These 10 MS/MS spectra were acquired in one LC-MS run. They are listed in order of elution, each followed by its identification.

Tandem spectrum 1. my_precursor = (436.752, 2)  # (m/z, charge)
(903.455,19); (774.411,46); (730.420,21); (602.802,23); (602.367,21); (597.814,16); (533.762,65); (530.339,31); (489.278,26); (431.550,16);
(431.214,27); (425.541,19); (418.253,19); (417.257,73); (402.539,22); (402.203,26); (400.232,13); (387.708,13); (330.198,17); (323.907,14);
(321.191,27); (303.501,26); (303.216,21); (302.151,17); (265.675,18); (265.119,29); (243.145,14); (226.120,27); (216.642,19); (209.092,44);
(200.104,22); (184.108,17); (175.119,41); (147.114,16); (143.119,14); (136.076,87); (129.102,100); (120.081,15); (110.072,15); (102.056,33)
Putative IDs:
  AAGALAATAR 0.90
Modifications: none
Identified fragments: 175.119 (y1), 489.278 (y5), 602.367 (y6), 730.420 (y8), 200.104 (b3), 400.232 (y4-H2O)
Probably co-isolated: NKYEDEINKR, 3+, precursor 436.89. Ions: 243.145 (b2), 303.216 (y2), 417.257 (y3), 530.339 (y4), 774.411 (y6), 903.455 (y7)

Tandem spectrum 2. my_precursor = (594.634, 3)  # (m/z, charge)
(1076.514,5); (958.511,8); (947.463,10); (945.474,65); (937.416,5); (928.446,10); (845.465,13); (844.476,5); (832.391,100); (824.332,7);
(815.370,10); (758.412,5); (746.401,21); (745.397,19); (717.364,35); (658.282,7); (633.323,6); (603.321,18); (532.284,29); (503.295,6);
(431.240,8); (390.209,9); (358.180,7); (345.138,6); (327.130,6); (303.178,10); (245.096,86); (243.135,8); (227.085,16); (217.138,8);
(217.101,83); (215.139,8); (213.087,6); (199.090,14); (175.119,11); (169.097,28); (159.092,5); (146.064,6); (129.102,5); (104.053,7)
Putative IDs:
  WDHEQQLVLEKNDK 0.90
Modifications: none
Identified fragments: 633.323 (y5), 746.401 (y6), 845.465 (y7), 824.332 (b6), 937.416 (b7), 129.102 (y1-H2O), 159.092 (immonium W)

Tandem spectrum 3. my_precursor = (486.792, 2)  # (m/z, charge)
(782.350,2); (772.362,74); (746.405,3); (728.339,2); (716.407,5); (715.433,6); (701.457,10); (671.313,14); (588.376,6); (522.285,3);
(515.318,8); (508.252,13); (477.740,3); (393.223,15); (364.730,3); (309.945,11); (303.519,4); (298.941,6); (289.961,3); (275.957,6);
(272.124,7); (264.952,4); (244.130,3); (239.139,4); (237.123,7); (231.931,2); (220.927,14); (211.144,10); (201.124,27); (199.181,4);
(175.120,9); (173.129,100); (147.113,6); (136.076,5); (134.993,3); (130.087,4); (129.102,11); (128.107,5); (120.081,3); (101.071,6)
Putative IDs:
  DGVLAELKK 0.90
Modifications: none
Identified fragments: 147.113 (y1), 588.376 (y5), 701.457 (y6), 272.124 (b3), 129.102 (y1-H2O), 130.087 (y1-NH3), 244.130 (a3)

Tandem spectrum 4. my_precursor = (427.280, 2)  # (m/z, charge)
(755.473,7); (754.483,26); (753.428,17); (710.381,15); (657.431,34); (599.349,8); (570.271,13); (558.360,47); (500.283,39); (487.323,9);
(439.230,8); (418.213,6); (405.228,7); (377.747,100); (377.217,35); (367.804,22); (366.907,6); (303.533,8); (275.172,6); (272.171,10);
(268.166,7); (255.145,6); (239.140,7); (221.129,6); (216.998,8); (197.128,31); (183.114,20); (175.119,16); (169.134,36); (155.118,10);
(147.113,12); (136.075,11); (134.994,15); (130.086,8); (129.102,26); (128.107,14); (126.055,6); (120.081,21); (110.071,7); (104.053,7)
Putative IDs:
  VPVALVGAK 0.99
Modifications: none
Identified fragments: 147.113 (y1), 275.172 (y3), 487.323 (y5), 558.360 (y6), 657.431 (y7), 754.483 (y8), 377.747 (y8^2), 197.128 (b2), 129.102 (y1-H2O), 130.086 (y1-NH3), 169.134 (a2), 268.166 (int PVA)

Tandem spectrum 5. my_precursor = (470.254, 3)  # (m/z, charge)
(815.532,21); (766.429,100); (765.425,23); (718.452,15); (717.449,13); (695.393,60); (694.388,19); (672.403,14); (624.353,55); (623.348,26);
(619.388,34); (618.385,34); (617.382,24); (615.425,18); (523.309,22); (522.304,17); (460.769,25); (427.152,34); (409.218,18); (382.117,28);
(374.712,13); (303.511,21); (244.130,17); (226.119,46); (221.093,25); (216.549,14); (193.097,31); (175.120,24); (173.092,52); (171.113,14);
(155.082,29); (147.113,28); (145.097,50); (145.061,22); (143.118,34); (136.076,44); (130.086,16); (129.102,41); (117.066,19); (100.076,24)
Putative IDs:
  SGGNDYSINILKK 0.90
Modifications: none
Identified fragments: 147.113 (y1), 615.425 (y5), 815.532 (y7), 145.061 (b2), 129.102 (y1-H2O), 130.086 (y1-NH3), 117.066 (a2), 136.076 (immonium Y)
Probably co-isolated: ATAATLFSR, 2+, precursor 469.26. Ions: 173.092 (b2), 175.120 (y1), 244.130 (b3), 409.218 (y3), 522.304 (y4), 623.348 (y5), 694.388 (y6), 765.425 (y7)

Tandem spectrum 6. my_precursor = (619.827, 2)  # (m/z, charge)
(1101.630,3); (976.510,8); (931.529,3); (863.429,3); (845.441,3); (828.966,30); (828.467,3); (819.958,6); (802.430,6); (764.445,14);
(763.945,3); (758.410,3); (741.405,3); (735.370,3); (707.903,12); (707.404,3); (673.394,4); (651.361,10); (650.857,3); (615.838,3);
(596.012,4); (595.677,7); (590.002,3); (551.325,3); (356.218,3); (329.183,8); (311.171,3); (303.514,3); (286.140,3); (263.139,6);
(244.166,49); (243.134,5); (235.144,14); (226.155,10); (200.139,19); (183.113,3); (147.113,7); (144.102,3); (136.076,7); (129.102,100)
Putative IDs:
  YVLQQDMITK 0.90
Modifications: none
Identified fragments: 147.113 (y1), 735.370 (y6), 863.429 (y7), 976.510 (y8), 263.139 (b2), 129.102 (y1-H2O), 235.144 (a2), 136.076 (immonium Y)

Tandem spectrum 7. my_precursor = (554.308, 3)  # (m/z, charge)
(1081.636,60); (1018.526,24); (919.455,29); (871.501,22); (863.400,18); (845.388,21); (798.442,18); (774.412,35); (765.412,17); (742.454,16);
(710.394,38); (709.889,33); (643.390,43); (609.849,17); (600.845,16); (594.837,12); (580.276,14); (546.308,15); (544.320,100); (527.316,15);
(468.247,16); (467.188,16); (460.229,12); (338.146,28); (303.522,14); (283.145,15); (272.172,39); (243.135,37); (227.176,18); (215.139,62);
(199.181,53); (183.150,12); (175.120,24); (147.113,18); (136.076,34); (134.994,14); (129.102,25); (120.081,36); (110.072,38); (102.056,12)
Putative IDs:
  IEAEHPIEVVGAQLR 0.99
Modifications: none
Identified fragments: 175.120 (y1), 544.320 (y5), 643.390 (y6), 742.454 (y7), 871.501 (y8), 1081.636 (y10), 609.849 (y11^2), 709.889 (y13^2), 774.412 (y14^2), 243.135 (b2), 580.276 (b5), 919.455 (b8), 460.229 (b8^2), 1018.526 (b9), 600.845 (y11-H2O^2), 765.412 (y14-H2O^2), 215.139 (a2), 338.146 (int AEH), 467.188 (int EAEH), 102.056 (immonium E), 110.072 (immonium H), 710.394 (y13^2+i)

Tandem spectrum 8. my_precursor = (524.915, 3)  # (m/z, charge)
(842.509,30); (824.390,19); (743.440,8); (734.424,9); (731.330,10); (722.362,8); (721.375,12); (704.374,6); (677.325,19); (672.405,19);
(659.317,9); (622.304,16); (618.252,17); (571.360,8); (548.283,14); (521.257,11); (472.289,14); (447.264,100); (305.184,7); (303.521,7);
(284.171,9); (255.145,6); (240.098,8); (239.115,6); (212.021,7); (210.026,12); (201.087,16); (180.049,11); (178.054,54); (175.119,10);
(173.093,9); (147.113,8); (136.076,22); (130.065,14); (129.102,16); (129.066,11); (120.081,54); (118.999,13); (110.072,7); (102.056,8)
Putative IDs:
  QQYTDLFEYTHK 0.90
Modifications: none
Identified fragments: 147.113 (y1), 284.171 (y2), 548.283 (y4), 677.325 (y5), 824.390 (y6), 129.102 (y1-H2O), 659.317 (y5-H2O), 239.115 (b2-H2O), 240.098 (b2-NH3), 618.252 (b5-H2O), 731.330 (b6-H2O), 102.056 (immonium E), 110.072 (immonium H), 120.081 (immonium F), 136.076 (immonium Y)

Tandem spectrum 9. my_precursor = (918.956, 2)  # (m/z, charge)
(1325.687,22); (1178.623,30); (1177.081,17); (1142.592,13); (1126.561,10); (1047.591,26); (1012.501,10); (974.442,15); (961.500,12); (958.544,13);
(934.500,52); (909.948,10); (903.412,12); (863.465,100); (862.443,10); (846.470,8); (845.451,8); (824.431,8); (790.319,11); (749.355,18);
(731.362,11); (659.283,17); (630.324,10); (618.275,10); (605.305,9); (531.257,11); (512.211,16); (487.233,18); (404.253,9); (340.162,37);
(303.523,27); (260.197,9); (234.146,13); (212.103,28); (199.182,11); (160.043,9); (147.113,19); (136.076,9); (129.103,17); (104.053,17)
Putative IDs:
  GDPNQFMLAPGSAFAVSK 0.90
Modifications: none
Identified fragments: 147.113 (y1), 234.146 (y2), 404.253 (y4), 863.465 (y9), 934.500 (y10), 1047.591 (y11), 1178.623 (y12), 1325.687 (y13), 512.211 (b5), 659.283 (b6), 790.319 (b7), 903.412 (b8), 974.442 (b9), 129.103 (y1-H2O), 845.451 (y9-H2O), 909.948 (p-H2O^2), 212.103 (int PN), 340.162 (int PNQ), 487.233 (int PNQF), 531.257 (int PGSAFA), 618.275 (int PNQFM), 104.053 (immonium M)

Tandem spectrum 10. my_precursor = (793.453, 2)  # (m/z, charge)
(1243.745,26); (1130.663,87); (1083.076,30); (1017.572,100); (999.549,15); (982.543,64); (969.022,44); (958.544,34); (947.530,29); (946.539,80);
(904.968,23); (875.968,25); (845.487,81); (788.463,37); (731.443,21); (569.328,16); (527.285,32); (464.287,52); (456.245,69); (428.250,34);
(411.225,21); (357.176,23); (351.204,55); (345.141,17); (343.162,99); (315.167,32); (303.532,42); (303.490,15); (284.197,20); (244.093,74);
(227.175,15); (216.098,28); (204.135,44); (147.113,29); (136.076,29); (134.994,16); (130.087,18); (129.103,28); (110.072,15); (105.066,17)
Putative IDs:
  GDAVILATGGPGIIFGK 0.99
Modifications: none
Identified fragments: 147.113 (y1), 204.135 (y2), 351.204 (y3), 464.287 (y4), 731.443 (y7), 788.463 (y8), 845.487 (y9), 946.539 (y10), 1017.572 (y11), 1130.663 (y12), 1243.745 (y13), 244.093 (b3), 343.162 (b4), 456.245 (b5), 569.328 (b6), 129.103 (y1-H2O), 130.087 (y1-NH3), 999.549 (y11-H2O), 216.098 (a3), 315.167 (a4), 428.250 (a5), 227.175 (int IL), 284.197 (int AVI)

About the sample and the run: The sample analysed here came from Cohnella sp. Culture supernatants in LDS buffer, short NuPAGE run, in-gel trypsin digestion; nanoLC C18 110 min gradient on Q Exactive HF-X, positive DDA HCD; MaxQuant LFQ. Conditions of this sample: strain: 56 VKM B-36720; genome: JAZDQE000000000; material: culture supernatant (secretome); extract: in-gel tryptic digest. The digest was prepared with trypsin. Fragment ions were generated by HCD.